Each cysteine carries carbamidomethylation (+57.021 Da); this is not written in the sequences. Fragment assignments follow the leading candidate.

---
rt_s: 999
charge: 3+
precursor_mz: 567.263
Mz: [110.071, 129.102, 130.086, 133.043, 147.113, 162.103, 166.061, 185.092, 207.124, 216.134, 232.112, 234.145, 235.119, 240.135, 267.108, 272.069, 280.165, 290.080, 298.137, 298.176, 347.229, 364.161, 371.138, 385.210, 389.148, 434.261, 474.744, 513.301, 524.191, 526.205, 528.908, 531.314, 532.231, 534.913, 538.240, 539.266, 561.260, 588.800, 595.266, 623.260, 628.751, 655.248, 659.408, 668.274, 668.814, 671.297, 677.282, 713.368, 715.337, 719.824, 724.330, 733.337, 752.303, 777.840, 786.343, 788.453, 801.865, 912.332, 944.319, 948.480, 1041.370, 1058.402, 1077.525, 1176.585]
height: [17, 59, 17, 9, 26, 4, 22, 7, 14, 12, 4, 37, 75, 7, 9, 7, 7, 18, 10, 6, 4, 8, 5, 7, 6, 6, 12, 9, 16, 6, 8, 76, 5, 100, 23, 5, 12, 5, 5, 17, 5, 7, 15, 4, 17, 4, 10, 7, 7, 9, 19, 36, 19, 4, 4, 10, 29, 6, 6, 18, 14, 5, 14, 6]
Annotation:
imm H	110.07
y1-H2O	129.10
y1-NH3	130.09
imm C(cam)	133.04
y1	147.11
int PS	185.09
a2	207.12
y2-H2O	216.13
y2	234.15
b2	235.12
int HE	267.11
int EC-H2O	272.07
int PSI-H2O	280.17
int EC	290.08
int PSI	298.18
y3	347.23
b3	364.16
int ECV-H2O	371.14
int PSIS	385.21
int ECV	389.15
y4	434.26
y8^2+	474.74
y5-H2O	513.30
b4	524.19
int HECV	526.21
y5	531.31
y13^3+	534.91
y9^2+	539.27
prec-H2O^3+	561.26
y10^2+	588.80
a5	595.27
b5	623.26
y6	659.41
b11-H2O^2+	668.27
y11^2+	668.81
b11^2+	677.28
y12-H2O^2+	724.33
y12^2+	733.34
b6	752.30
y7	788.45
y13^2+	801.87
b7	912.33
y8	948.48
b8	1041.37
y9	1077.53
y10	1176.59
Possible peptides:
#1 PHECVECEKPSISK: 0.99
Bond coverage: 13 of 13; Precursor neutral mass: 1698.767 Da

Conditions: Conditions of this sample: run type: standard. Precursors were fragmented using HCD. Source: synthetic peptides.